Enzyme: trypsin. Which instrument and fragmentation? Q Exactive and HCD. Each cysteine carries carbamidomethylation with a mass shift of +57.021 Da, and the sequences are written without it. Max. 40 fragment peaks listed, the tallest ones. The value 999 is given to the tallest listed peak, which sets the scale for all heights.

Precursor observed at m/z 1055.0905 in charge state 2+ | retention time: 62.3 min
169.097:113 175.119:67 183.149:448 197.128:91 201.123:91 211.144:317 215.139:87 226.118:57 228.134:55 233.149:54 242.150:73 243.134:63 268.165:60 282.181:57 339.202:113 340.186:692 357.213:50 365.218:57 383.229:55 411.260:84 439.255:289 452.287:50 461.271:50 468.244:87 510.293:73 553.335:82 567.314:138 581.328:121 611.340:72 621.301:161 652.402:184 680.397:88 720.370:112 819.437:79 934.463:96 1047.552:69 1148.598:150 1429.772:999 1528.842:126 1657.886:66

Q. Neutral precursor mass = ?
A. The m/z less the proton mass (1.00728), all multiplied by 2, is 2108.166 Da.

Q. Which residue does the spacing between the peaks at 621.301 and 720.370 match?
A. With a residue mass of 99.068, valine (V) matches the gap of 99.069.

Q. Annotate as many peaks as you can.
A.
461.271 → y5
621.301 → y6
720.370 → y7
819.437 → y8
934.463 → y9
1047.552 → y10
1148.598 → y11
1429.772 → y14
1528.842 → y15
1657.886 → y16
242.150 → b3
339.202 → b4
452.287 → b5
581.328 → b6
680.397 → b7
553.335 → a6
652.402 → a7
169.097 → int PA
183.149 → int LP-CO
197.128 → int VP
211.144 → int LP
215.139 → int IT
243.134 → int IE
268.165 → int GLP
282.181 → int PAI
340.186 → int PIE
383.229 → int PAIT
439.255 → int PIEV
611.340 → int PAITIN[+0.9840]

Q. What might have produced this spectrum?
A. AGLPIEVPAITIN[+0.9840]VVCGSGLK
Probability correct: 99%

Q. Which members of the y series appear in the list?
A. y5, y6, y7, y8, y9, y10, y11, y14, y15 and y16.